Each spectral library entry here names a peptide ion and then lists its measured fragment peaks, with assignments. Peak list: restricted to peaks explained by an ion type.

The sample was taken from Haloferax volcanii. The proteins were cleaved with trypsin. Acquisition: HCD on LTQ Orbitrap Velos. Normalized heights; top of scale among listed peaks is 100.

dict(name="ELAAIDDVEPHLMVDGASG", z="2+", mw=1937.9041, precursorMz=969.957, peak_list=[(102.055, 5, "a1"), (110.071, 10, "immonium H"), (115.087, 5, "int AA-CO"), (129.066, 3, "int GA"), (143.082, 5, "int AA"), (145.061, 4, "y2-H2O"), (157.134, 14, "int LA-CO"), (163.071, 16, "y2"), (173.056, 6, "int DG"), (185.129, 12, "int LA"), (207.124, 18, "int PH-CO"), (215.139, 100, "a2"), (223.155, 4, "int HL-CO"), (225.124, 17, "b2-H2O"), (229.119, 6, "int ID"), (235.119, 64, "int PH"), (243.134, 66, "b2"), (244.093, 5, "int DGA"), (251.150, 7, "int HL"), (256.166, 12, "int LAA"), (272.125, 5, "int VDG"), (296.161, 58, "b3-H2O"), (300.157, 3, "int AID"), (314.171, 66, "b3"), (326.171, 3, "int VEP"), (330.130, 7, "int DDV"), (344.146, 11, "int IDD"), (348.204, 23, "int PHL"), (357.212, 5, "a4"), (367.198, 19, "b4-H2O"), (371.193, 4, "int AAID"), (382.193, 5, "int HLM"), (385.208, 23, "b4"), (415.184, 8, "int AIDD"), (459.173, 6, "int DDVE"), (463.229, 4, "int VEPH"), (477.246, 6, "int EPHL"), (479.243, 24, "int PHLM"), (481.258, 2, "int HLMV"), (578.313, 16, "int PHLMV"), (886.415, 7, "y9"), (965.444, 4, "y10-H2O"), (983.464, 19, "y10"), (1094.490, 2, "y11-H2O"), (1112.496, 2, "y11"), (1190.583, 3, "b11"), (1441.635, 7, "y14"), (1554.714, 4, "y15")])
Estimated confidence: confident, 99%

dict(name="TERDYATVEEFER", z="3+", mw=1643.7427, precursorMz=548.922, peak_list=[(102.055, 12, "immonium E"), (120.081, 30, "immonium F"), (136.076, 19, "immonium Y"), (158.092, 9, "y1-NH3"), (173.128, 21, "int TV-CO"), (175.119, 66, "y1"), (201.124, 8, "int TV"), (231.097, 7, "b2"), (241.082, 9, "int EE-H2O"), (249.125, 12, "int EF-CO"), (259.092, 15, "int EE"), (277.120, 9, "int EF"), (287.137, 7, "y2-NH3"), (304.164, 13, "y2"), (434.203, 10, "y3-NH3"), (451.229, 31, "y3"), (485.202, 7, "b4-NH3"), (502.226, 30, "b4"), (562.263, 11, "y4-H2O"), (580.273, 50, "y4"), (637.297, 16, "a5"), (665.287, 30, "b5"), (691.306, 24, "y5-H2O"), (708.330, 26, "a6"), (709.317, 100, "y5"), (736.328, 31, "b6"), (808.384, 27, "y6"), (819.363, 42, "b7-H2O"), (837.379, 31, "b7"), (909.431, 13, "y7"), (936.437, 7, "b8")])
Estimated confidence: confident, 99%

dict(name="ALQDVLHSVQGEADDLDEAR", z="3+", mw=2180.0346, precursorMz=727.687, peak_list=[(101.071, 37, "immonium Q"), (110.071, 52, "immonium H"), (157.134, 100, "a2"), (158.093, 8, "y1-NH3"), (175.120, 24, "y1"), (185.130, 17, "b2"), (225.098, 21, "int HS"), (244.093, 29, "int QD"), (246.156, 36, "y2"), (251.150, 15, "int LH"), (343.164, 12, "int QDV"), (375.199, 36, "y3"), (490.225, 19, "y4"), (603.311, 51, "y5"), (718.339, 53, "y6"), (833.371, 38, "y7"), (864.464, 10, "b8"), (904.400, 42, "y8"), (1090.471, 39, "y10"), (1201.508, 12, "y11-NH3"), (1404.629, 35, "y13")])
Estimated confidence: confident, 99%